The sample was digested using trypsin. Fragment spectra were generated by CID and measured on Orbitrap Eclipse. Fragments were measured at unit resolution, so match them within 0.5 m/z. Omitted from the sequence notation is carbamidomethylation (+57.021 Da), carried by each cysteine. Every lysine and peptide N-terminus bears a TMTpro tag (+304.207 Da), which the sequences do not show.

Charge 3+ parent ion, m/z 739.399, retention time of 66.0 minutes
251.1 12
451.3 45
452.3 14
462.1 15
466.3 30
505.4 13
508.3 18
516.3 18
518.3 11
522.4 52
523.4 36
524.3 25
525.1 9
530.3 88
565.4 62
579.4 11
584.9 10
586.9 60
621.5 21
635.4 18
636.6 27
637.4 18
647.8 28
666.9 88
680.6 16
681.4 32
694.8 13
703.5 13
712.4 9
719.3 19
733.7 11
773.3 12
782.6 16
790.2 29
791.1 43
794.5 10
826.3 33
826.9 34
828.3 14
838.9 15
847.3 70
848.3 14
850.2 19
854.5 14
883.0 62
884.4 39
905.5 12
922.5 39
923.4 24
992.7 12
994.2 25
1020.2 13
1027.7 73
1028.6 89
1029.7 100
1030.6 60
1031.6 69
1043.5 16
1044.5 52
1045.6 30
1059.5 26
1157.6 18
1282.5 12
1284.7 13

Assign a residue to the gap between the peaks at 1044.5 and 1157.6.
Peak-to-peak difference 113.1; matches leucine or isoleucine (L/I), residue mass 113.1.

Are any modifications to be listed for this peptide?
Nope.

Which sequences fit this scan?
AAAYLQHLCFGDNK, confident, 99%

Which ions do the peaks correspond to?
mz,ion
451.3,y1+ +K
565.4,y2+ +N
884.4,y5+ +FGD
1044.5,y6+ +C
1157.6,y7+ +L
579.4,y7++
647.8,y8++ +H
850.2,y11++ +YLQ
518.3,b3+ +AAA
681.4,b4+ +Y
794.5,b5+ +L
922.5,b6+ +Q
1059.5,b7+ +H
530.3,b7++
586.9,b8++ +L
666.9,b9++ +C
826.9,b12++ +FGD
905.5,b6-NH3+
733.7,parent-H2O+++
452.3,y1+ M+1
923.4,b6+ M+1
1045.6,y6+ M+1